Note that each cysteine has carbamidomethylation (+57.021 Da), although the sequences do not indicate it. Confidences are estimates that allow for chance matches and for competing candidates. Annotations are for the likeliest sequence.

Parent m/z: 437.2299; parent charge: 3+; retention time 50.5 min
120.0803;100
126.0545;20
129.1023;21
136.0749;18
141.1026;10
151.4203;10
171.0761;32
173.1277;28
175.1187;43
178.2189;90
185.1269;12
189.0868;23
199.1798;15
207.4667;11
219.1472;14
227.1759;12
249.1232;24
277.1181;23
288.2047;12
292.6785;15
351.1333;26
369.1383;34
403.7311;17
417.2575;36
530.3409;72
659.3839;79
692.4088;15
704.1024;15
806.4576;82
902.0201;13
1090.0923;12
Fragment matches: 175.1187 [y1]; 417.2575 [y2]; 530.3409 [y3]; 659.3839 [y4]; 806.4576 [y5]; 403.7311 [y5 2+]; 189.0868 [a2]; 249.1232 [int FE-CO]; 277.1181 [int FE]; 120.0803 [imm F]
Shortlist:
#1 ESSTVFELK[+114.0429]R 0.99
Chemical formula: C56H92N16O20
Matched intensity: 54%
Bonds covered: 5 of 9
Protein match: Elongin-B (ELOB, Q15370)
Location: 20-29
Species: Homo sapiens
Observed mass: 1308.668 Da
Residues whose order the peaks leave open: E1-V5

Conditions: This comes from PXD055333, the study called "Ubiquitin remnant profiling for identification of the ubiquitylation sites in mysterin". Species of origin: Homo sapiens. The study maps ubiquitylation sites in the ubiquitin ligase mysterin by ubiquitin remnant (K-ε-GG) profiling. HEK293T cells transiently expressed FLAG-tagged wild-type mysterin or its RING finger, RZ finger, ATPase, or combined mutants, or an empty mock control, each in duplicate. Sample conditions: strain: HEK293T; material: cells; genotype: mysterin ATPase mutant (K2426A/K2775A) overexpression; extract: K-ε-GG ubiquitin remnant peptide enrichment. Digestion of the proteins employed trypsin. Setup: Orbitrap Fusion Lumos, HCD.